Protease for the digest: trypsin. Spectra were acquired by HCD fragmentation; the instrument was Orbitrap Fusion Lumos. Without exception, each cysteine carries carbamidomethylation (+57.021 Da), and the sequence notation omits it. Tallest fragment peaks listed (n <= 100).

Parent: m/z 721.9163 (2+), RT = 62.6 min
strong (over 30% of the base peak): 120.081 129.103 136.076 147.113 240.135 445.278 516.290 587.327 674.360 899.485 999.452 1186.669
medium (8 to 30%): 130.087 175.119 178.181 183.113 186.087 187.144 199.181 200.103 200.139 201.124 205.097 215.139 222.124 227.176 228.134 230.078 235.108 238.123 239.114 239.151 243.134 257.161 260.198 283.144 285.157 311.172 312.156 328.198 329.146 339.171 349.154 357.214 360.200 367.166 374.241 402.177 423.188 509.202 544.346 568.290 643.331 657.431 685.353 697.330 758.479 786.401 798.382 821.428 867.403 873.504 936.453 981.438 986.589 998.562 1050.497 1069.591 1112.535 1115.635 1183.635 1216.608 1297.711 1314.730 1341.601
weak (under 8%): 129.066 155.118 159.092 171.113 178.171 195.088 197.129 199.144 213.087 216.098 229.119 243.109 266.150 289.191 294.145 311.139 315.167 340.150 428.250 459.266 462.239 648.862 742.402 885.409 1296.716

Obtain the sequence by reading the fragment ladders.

Converting the precursor at m/z 721.9163 (2+) to neutral mass gives 1441.818 Da.

y series from the C-terminal end, starting value H2O + H+ (19.018):
y1 147.113: +128.095 = K
y2 260.198: +113.085 = L/I
y3 374.241: +114.043 = N
y4 445.278: +71.037 = A
y5 544.346: +99.068 = V
y6 657.431: +113.085 = L/I
y7 758.479: +101.048 = T
y8 873.504: +115.025 = D
y9 986.589: +113.085 = L/I
y10 1115.635: +129.046 = E
y11 1186.669: +71.034 = A
y12 1314.730: +128.061 = Q
Step from the last y ion to MH+: 128.10 = K

b series, read from the N-terminus, starting from a proton (1.007):
b2 257.161: +256.154 = a gap consistent with K + Q
b3 328.198: +71.037 = A
b 685.353: +357.155 = a gap, left open
b 786.401: +101.048 = T
b 899.485: +113.084 = L/I
b 998.562: +99.077 = V
b 1069.591: +71.029 = A
b 1183.635: +114.044 = N
b 1296.716: +113.081 = L/I
What remains between the final b ion and the whole peptide (MH+, less water)? 128.10 = K

The matched peptide is KQAELDTLVANLK, calculated mass 1441.814 Da. The ladders do not distinguish L from I.

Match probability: 99%
Annotated peaks: 129.103 [y1-H2O], 130.087 [y1-NH3], 147.113 [y1], 239.151 [b2-H2O], 240.135 [b2-NH3], 257.161 [b2], 260.198 [y2], 285.157 [int(VAN)], 311.172 [b3-NH3], 328.198 [b3], 329.146 [int(QAE)], 357.214 [y3-NH3], 374.241 [y3], 428.250 [y4-NH3], 445.278 [y4], 544.346 [y5], 648.862 [b12(2+)], 657.431 [y6], 685.353 [b6], 758.479 [y7], 786.401 [b7], 873.504 [y8], 899.485 [b8], 986.589 [y9], 998.562 [b9], 1069.591 [b10], 1115.635 [y10], 1183.635 [b11], 1186.669 [y11], 1296.716 [b12], 1297.711 [y12-NH3], 1314.730 [y12]